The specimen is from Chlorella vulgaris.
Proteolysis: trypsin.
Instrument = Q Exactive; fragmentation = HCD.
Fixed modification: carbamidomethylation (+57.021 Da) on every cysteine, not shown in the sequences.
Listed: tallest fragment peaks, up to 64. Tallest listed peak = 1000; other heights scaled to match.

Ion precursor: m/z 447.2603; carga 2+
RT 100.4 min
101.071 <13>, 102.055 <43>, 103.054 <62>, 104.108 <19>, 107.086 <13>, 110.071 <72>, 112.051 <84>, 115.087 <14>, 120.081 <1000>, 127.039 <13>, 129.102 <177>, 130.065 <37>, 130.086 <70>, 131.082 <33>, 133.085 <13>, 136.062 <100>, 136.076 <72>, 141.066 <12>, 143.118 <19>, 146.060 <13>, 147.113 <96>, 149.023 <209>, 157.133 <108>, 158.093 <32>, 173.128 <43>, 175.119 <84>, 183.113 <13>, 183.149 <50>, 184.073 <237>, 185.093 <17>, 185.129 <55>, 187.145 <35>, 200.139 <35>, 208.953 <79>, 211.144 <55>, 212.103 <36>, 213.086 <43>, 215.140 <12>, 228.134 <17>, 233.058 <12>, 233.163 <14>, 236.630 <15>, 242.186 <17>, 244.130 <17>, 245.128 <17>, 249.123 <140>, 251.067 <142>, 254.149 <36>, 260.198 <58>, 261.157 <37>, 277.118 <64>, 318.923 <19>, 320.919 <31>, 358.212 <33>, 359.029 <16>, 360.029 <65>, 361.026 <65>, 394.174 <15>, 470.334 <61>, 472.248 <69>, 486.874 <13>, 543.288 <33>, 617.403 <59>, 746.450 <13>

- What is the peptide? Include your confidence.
  FEFPIIK [very likely]

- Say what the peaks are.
  * 147.113 = y1+
* 260.198 = y2+
* 470.334 = y4+
* 617.403 = y5+
* 746.450 = y6+
* 277.118 = b2+
* 129.102 = y1-H2O+
* 130.086 = y1-NH3+
* 242.186 = y2-H2O+
* 249.123 = a2+
* 358.212 = internal FPI
* 102.055 = E immonium
* 120.081 = F immonium

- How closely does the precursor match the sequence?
  With a calculated m/z of 447.2602, the error comes to +0.2 ppm.

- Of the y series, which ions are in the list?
  y1, y2, y4, y5 and y6.

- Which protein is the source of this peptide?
  Uncharacterized protein (D9Q98_009543, A0A9D4TFB3), residues 104 to 110.